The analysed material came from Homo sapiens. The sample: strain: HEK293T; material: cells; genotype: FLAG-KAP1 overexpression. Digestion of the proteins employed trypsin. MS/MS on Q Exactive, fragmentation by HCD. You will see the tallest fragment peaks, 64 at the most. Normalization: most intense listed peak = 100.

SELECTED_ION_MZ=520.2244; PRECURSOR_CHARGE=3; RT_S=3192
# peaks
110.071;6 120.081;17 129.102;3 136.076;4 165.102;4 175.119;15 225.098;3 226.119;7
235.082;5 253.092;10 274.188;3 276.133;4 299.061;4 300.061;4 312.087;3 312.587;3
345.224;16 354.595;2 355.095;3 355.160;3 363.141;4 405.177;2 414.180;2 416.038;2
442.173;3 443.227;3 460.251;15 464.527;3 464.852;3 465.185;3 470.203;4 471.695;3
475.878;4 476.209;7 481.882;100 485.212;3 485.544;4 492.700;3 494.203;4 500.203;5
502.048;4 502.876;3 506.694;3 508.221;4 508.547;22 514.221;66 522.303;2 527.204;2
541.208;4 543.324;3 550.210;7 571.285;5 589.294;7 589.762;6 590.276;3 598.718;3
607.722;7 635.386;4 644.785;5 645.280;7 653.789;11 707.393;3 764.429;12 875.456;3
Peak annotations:
H immonium: 110.071
F immonium: 120.081
Y immonium: 136.076
y1: 175.119
a2: 225.098
b2-H2O: 235.082
b2: 253.092
y2: 274.188
internal QF: 276.133
y3: 345.224
b3-H2O: 363.141
y4-NH3: 443.227
y4: 460.251
y11+++: 481.882
p-H2O+++: 514.221
b8-H2O++: 541.208
b8++: 550.210
y9++: 589.762
b9-H2O++: 598.718
b9++: 607.722
y10-H2O++: 644.785
y10-NH3++: 645.280
y10++: 653.789
Possible peptides:
  DHQYQFLEDAVR plus a calcium ion in place of two protons (+37.947 Da), site not determined (good, 90%)
Species: Homo sapiens